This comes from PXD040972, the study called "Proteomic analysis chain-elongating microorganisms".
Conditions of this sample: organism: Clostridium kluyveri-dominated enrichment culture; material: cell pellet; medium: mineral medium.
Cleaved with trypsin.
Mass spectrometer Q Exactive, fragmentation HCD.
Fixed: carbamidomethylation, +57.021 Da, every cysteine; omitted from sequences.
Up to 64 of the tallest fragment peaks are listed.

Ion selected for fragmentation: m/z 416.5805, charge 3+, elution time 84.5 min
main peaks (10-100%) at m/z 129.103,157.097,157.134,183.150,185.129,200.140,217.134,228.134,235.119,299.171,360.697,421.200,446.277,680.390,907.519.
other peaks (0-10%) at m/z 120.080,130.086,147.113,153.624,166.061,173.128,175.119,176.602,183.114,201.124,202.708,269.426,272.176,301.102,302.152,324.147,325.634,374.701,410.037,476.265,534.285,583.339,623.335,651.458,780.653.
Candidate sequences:
* GVAINIPHWIK: almost certain
Modified residues: none
Precursor error: +0.8 ppm
Intensity explained: 76%
Backbone bonds with an ion: 7 of 10
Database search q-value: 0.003
Precursor neutral mass: 1246.720 Da
Fragment ions:
129.10: a2
157.13: int(AI-CO)
235.12: int(PH)
680.39: y5
299.17: int(AIN)
200.14: a3
157.10: b2
185.13: int(AI)
228.13: b3
446.28: y3
421.20: int(PHW)
907.52: y7
147.11: y1
130.09: y1-NH3
534.29: int(IPHW)
583.34: y4
324.15: int(HW)